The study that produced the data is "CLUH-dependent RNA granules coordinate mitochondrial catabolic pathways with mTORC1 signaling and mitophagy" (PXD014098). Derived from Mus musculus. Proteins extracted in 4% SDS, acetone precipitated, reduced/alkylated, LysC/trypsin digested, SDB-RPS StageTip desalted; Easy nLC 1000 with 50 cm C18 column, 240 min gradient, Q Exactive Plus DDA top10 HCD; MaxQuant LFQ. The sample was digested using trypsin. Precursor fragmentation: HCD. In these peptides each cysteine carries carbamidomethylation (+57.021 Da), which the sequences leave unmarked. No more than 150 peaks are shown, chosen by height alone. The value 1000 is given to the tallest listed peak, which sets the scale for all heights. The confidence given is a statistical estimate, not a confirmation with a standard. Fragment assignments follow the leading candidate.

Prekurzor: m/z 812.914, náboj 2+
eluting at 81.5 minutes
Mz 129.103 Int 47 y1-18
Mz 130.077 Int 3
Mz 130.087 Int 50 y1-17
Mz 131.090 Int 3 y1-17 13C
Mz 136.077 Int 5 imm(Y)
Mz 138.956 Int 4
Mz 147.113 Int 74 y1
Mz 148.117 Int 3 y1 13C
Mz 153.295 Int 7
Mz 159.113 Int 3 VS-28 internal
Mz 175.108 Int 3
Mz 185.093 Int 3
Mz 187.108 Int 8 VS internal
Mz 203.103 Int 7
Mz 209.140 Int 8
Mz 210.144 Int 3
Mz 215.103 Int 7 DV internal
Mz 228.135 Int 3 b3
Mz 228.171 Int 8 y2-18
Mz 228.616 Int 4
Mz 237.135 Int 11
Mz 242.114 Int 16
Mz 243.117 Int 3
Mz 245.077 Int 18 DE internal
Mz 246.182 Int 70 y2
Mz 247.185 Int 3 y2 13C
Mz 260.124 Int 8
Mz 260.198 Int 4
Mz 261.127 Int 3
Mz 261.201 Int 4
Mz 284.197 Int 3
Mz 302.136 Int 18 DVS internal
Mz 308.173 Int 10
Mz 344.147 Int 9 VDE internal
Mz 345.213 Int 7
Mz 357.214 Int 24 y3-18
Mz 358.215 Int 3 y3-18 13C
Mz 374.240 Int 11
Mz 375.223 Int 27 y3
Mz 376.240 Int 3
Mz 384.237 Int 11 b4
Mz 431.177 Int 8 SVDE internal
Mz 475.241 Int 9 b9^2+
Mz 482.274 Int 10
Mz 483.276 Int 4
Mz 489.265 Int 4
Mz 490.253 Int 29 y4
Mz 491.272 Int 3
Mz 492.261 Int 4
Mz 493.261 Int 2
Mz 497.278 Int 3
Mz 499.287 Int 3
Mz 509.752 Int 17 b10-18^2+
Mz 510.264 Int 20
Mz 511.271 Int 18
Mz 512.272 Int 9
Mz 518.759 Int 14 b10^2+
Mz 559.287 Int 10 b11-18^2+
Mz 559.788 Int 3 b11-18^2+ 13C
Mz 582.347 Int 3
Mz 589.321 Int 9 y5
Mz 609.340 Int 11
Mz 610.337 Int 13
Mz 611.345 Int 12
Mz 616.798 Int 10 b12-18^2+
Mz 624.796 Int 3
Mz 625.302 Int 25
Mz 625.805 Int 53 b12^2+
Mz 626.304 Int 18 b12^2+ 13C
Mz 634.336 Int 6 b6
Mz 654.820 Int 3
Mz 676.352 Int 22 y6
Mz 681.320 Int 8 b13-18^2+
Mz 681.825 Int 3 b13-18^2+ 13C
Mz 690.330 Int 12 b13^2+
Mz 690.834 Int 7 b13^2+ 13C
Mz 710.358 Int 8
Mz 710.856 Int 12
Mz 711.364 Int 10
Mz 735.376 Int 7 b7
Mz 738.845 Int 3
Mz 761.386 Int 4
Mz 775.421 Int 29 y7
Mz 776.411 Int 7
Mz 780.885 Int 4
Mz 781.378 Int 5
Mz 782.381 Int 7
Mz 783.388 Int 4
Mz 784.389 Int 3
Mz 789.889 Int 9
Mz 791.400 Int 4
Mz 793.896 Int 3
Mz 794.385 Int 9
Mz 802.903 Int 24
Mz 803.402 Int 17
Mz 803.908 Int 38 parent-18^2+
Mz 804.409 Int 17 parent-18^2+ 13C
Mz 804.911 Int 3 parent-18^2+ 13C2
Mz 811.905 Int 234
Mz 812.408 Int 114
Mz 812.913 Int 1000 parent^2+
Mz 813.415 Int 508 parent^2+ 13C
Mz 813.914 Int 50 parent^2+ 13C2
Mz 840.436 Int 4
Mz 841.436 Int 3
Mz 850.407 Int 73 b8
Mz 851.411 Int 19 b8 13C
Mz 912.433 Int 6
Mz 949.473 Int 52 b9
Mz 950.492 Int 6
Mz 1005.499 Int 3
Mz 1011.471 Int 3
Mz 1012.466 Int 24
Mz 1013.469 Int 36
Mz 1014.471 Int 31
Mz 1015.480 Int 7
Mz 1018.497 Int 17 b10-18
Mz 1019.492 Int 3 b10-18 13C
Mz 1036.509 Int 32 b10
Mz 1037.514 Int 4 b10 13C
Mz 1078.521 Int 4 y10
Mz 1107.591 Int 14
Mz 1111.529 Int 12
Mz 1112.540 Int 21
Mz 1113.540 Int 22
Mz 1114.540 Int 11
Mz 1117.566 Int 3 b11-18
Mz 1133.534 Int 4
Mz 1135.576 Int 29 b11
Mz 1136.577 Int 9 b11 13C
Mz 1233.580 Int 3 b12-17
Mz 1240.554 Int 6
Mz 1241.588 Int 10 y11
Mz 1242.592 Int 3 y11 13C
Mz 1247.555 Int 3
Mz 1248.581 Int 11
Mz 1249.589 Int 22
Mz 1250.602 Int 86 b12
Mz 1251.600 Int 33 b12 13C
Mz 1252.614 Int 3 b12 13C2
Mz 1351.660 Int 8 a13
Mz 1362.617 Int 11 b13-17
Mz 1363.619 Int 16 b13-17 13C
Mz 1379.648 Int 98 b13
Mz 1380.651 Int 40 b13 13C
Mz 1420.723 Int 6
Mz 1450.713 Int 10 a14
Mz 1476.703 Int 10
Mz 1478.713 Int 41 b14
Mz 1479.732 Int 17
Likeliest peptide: GGIRYSTDVSVDEVK
Conf.: 0.99
Alternatives: none close
Molecular formula: C69H113N19O26 | Monoisotopic mass: 1623.8104 Da | Intensity explained: 74% | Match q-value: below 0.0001 | Protein: Glutamate dehydrogenase 1, mitochondrial (Glud1, P26443) | Protein's organism: Mus musculus | Observed mass: 1623.813 Da | Stretches of unproven order: G1-I3